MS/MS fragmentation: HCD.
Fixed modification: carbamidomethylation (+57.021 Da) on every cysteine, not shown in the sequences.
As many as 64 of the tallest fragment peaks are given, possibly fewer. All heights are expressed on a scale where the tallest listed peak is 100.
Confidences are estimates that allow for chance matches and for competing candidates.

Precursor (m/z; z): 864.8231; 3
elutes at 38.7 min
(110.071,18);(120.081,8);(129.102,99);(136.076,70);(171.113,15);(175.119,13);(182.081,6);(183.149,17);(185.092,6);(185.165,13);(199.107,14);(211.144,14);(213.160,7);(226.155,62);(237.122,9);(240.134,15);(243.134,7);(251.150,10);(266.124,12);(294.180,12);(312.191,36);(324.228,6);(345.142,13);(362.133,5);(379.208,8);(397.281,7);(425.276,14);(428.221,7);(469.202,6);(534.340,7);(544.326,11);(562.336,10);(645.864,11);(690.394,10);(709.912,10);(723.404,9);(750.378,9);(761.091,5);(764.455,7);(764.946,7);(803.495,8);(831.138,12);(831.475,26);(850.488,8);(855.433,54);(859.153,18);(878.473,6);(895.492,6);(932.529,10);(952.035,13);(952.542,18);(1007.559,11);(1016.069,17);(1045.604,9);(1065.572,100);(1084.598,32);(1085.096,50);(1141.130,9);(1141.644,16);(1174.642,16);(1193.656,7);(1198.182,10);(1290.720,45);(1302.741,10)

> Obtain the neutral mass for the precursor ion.
Subtract 1.00728 from the m/z and multiply the result by 3: 2591.447 Da.

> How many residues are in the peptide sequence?
22 residues long.

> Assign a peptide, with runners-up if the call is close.
TPLLHQIELEKPKPIPYIYGSR (0.99)

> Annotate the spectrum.
y9 1065.57, Imm-Y 136.08, internal-KP 226.16, y7 855.43, y18++ 13C 1085.10, y11 1290.72, b3 312.19, y18++ 1084.60, y21+++ 13C 831.48, Imm-H 110.07, prec-NH3+++ 859.15, y16++ 13C 952.54, internal-PL-CO 183.15, y17++ 1016.07, b10 1174.64, a2 171.11, b4 425.28, internal-PL 211.14, b2 199.11, y16++ 952.04, y1 175.12, internal-HQ 266.12, y21+++ 831.14, b3-H2O 294.18, y11++ 645.86, b5-H2O 544.33, y17-NH3++ 1007.56, y12++ 709.91, b8 932.53, b11 1302.74, b5 562.34, internal-LH 251.15, b6 690.39, y19++ 1141.13, b9 1045.60, internal-LHQ 379.21, b13++ 764.46, y7++ 428.22, internal-IE 243.13, y10 1193.66, a4 397.28, a5 534.34, y15++ 895.49, internal-PLL 324.23, y19+++ 761.09